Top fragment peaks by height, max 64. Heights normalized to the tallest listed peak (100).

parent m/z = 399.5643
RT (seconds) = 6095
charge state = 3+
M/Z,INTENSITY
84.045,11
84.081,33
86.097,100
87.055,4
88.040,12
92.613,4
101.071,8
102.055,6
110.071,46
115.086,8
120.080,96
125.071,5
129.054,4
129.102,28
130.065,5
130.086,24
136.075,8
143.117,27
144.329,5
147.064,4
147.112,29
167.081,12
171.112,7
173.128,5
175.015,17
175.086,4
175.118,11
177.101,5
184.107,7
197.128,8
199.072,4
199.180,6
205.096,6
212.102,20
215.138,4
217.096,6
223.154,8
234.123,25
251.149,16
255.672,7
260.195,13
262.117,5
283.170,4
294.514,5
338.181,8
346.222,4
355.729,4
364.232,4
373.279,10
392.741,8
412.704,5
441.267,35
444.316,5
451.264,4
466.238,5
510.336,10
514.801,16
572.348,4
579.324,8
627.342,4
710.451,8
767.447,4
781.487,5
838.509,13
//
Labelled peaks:
mz,ion
147.11,y1
260.20,y2
373.28,y3
510.34,y4
255.67,y4^2
710.45,y6
355.73,y6^2
781.49,y7
838.51,y8
212.10,b2
412.70,b8^2
129.10,y1-H2O
130.09,y1-NH3
184.11,a2
177.10,FG-CO internal
205.10,FG internal
223.15,LH-CO internal
234.12,NF-CO internal
251.15,LH internal
262.12,NF internal
338.18,SLH internal
364.23,LHI internal
451.26,SLHI internal
84.08,immonium K-NH3
86.10,immonium L/I
87.06,immonium N
110.07,immonium H
120.08,immonium F
Sequences that fit:
1) PNFGASLHILK 99%
Matched intensity: 65% | Bond coverage: 8 of 10 | Protein: Galactocerebrosidase (GALC, A0A671XEL4) | Organism: Sparus aurata | Observed mass: 1195.671 Da

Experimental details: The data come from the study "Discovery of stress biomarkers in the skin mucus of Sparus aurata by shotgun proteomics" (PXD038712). This sample is of Sparus aurata origin. The sample: material: skin mucus; treatment: hypoxia. Proteins were proteolysed with trypsin. Run on Q Exactive.